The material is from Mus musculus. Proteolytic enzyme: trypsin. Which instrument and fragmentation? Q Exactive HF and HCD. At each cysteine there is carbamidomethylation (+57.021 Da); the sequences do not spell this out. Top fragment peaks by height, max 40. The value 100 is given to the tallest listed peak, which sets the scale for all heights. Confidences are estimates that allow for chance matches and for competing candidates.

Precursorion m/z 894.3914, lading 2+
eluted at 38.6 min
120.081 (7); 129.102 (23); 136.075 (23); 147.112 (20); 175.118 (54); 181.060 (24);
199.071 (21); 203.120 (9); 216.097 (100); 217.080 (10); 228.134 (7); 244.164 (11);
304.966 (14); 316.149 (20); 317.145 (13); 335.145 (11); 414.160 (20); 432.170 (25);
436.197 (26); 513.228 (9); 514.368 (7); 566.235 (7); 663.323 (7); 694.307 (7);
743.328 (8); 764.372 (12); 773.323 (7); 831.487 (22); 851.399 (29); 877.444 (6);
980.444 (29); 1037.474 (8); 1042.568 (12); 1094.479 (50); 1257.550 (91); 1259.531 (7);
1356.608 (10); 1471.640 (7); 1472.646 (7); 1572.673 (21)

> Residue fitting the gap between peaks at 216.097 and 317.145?
A difference of 101.048 is observed; it matches threonine (T), residue mass 101.048.

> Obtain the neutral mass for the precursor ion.
M = (m/z − 1.00728) × 2 = 1786.768 Da.

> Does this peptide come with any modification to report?
No, none.

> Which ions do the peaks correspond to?
136.075 immonium Y
175.118 y1
199.071 b2-NH3
216.097 b2
217.080 TD internal
228.134 NL internal
316.149 TDV internal
317.145 b3
335.145 y2
414.160 b4-H2O
432.170 b4
436.197 y3
513.228 b5-H2O
663.323 y5
694.307 b6
764.372 y6
851.399 y7
980.444 y8
1094.479 y9
1257.550 y10
1356.608 y11
1471.640 y12
1472.646 y12 isotope
1572.673 y13

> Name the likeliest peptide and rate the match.
SQTDVYNESTNLTCR, probability 0.99

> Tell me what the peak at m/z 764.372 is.
That peak, m/z 764.372, is y6: the last 6 residues (TNLTCR), charge 1+.

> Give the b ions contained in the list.
b2, b3, b4 and b6.

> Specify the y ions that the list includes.
y1, y2, y3, y5, y6, y7, y8, y9, y10, y11, y12 and y13.

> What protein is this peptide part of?
Spastin (Spast, Q9QYY8), residues 205 to 219.